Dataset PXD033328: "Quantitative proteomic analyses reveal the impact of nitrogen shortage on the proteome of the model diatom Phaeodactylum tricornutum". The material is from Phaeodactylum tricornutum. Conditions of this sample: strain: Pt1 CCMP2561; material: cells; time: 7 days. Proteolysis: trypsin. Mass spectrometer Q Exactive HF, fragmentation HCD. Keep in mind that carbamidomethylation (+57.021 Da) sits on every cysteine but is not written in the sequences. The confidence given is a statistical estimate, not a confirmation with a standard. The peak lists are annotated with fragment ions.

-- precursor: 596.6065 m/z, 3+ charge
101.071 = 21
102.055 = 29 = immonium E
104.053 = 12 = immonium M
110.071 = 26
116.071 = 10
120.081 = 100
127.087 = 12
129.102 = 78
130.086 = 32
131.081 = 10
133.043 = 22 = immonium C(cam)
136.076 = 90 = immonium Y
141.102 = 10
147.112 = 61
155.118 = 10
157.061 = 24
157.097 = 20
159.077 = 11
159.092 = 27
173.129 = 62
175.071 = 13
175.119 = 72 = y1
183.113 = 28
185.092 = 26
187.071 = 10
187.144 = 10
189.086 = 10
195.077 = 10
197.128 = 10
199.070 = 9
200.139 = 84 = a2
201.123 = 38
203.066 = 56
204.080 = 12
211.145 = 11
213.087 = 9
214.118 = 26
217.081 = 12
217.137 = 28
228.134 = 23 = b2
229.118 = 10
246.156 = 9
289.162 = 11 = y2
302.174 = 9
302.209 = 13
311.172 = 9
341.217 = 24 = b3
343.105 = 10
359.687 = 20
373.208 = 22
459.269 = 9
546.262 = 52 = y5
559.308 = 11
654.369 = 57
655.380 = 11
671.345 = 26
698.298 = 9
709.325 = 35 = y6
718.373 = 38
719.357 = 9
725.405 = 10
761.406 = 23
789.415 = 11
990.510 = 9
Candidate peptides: {"NLLACASTTM[Oxidation]YGAENR": "good"}
Modified residues: oxidation on M10; Calculated mass: 1786.7978 Da; Precursor error: -0.1 ppm; Matched intensity: 28%; Backbone bonds with an ion: 6 of 15; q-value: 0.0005; Protein match: succinate dehydrogenase (PTTT1_LOCUS43282, A0A8J9SUC5); Protein's organism: Phaeodactylum tricornutum; Precursor neutral mass: 1786.798 Da